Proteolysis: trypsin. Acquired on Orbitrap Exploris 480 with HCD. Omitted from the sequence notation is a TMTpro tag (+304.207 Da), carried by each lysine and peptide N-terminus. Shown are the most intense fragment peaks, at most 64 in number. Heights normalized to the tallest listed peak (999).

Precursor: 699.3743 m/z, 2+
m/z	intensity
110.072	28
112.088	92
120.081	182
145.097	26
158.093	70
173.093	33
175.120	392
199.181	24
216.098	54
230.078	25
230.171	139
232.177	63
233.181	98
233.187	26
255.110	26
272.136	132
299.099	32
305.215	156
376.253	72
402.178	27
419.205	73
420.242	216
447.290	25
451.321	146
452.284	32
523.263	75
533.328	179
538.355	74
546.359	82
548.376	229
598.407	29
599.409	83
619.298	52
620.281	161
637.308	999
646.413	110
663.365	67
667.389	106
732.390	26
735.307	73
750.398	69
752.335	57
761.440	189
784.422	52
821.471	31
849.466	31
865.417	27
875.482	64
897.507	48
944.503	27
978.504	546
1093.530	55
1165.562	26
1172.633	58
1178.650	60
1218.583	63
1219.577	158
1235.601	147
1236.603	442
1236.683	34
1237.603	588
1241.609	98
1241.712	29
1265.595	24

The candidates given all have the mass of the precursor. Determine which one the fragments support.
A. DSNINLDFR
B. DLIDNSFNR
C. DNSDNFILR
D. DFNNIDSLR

B, that is, DLIDNSFNR.

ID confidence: 99%
Marked peaks:
m/z 175.120: y1+
m/z 523.263: y4+
m/z 637.308: y5+
m/z 752.335: y6+
m/z 865.417: y7+
m/z 978.504: y8+
m/z 420.242: b1+
m/z 533.328: b2+
m/z 646.413: b3+
m/z 761.440: b4+
m/z 875.482: b5+
m/z 158.093: y1-NH3+
m/z 272.136: y2-NH3+
m/z 419.205: y3-NH3+
m/z 619.298: y5-H2O+
m/z 620.281: y5-NH3+
m/z 735.307: y6-NH3+
m/z 944.503: b6-H2O+
m/z 230.078: DN internal
m/z 112.088: immonium R-NH3
m/z 120.081: immonium F
m/z 305.215: whole tag